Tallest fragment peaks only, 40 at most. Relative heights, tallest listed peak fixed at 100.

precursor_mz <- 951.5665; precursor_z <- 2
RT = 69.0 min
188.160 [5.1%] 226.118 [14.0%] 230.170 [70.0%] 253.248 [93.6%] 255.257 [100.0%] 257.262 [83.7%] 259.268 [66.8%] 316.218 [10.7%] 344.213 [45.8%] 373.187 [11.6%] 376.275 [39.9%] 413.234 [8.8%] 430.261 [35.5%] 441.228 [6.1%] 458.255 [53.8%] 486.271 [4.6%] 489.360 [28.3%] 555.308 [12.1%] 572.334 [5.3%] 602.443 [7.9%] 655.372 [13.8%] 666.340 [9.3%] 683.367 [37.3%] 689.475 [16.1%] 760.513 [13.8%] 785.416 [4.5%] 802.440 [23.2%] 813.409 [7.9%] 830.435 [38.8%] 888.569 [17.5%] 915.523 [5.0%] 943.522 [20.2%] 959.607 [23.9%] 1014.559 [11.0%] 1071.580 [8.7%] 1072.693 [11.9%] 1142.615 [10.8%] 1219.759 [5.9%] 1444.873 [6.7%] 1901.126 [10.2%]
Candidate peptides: {"[+229.1629]-NNPQFLAGAASILK[+229.1629]": "99%"}
Formula: C81[13C]8H146N20[15N]2O23
Monoisotopic mass: 1901.1140 Da
Bond coverage: 13 of 13
Protein: Cupin type-1 domain-containing protein (KIW84_076090, A0A9D4VX01)
Position in protein: 369-382
Observed mass: 1901.118 Da
Residues the ladder does not order: none
Peak assignments: {"internal-PQ": 226.118, "cleaved tag": 230.170, "a(1)": 316.218, "b(1)": 344.213, "internal-PQF": 373.187, "y(1)": 376.275, "a(2)": 430.261, "b(2)-17": 441.228, "b(2)": 458.255, "internal-PQFL": 486.271, "y(2)": 489.360, "b(3)": 555.308, "y(3)": 602.443, "a(4)": 655.372, "b(4)-17": 666.340, "b(4)": 683.367, "y(4)": 689.475, "y(5)": 760.513, "a(5)": 802.440, "b(5)-17": 813.409, "b(5)": 830.435, "y(7)": 888.569, "a(6)": 915.523, "b(6)": 943.522, "y(8)": 959.607, "b(7)": 1014.559, "b(8)": 1071.580, "y(9)": 1072.693, "b(9)": 1142.615, "y(10)": 1219.759, "y(12)": 1444.873}

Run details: Organism of origin: Lathyrus oleraceus subsp. oleraceus. Recorded for this sample: material: seed protein isolate. The proteins had been digested by trypsin. Recorded on Q Exactive.